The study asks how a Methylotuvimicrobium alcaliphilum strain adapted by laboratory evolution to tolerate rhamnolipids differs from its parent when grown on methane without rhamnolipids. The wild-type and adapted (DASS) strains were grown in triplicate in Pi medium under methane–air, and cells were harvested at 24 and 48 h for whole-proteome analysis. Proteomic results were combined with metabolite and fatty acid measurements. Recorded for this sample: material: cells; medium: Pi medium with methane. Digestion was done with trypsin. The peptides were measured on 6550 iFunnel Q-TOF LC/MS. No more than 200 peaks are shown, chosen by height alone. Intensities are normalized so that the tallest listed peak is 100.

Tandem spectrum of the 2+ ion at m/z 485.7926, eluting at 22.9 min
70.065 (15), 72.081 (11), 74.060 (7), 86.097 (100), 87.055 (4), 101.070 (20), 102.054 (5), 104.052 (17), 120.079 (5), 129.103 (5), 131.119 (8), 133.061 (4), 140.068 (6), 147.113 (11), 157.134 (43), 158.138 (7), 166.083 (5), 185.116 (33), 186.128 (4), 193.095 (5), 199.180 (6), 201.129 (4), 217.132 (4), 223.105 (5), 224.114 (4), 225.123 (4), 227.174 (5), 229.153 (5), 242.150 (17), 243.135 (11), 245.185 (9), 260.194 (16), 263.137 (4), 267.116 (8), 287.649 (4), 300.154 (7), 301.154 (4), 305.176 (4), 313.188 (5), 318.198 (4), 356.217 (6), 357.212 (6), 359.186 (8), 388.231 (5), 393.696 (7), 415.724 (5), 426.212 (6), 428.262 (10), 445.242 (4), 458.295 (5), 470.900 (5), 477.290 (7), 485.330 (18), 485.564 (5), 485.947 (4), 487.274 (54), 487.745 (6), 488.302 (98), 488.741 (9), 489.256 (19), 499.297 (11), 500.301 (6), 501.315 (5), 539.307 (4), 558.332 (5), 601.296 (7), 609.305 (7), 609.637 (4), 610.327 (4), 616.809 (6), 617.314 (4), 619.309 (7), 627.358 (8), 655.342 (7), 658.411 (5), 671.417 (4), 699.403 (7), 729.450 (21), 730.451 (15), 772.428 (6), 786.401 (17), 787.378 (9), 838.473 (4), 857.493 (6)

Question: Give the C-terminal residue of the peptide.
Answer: Lysine, i.e. K.

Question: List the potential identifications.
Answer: IQASLPTIK
Estimated probability: 90%

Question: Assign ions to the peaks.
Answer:
Imm-P	70.065
Imm-T	74.060
Imm-L/I	86.097
Imm-Q	101.070
y1-H2O	129.103
y1	147.113
b2-NH3	225.123
b2	242.150
y2	260.194
b3	313.188
y7-H2O++	356.217
y4	458.295
p-NH3++	477.290
y6	658.411
y7	729.450
y7 iso1	730.451
y8	857.493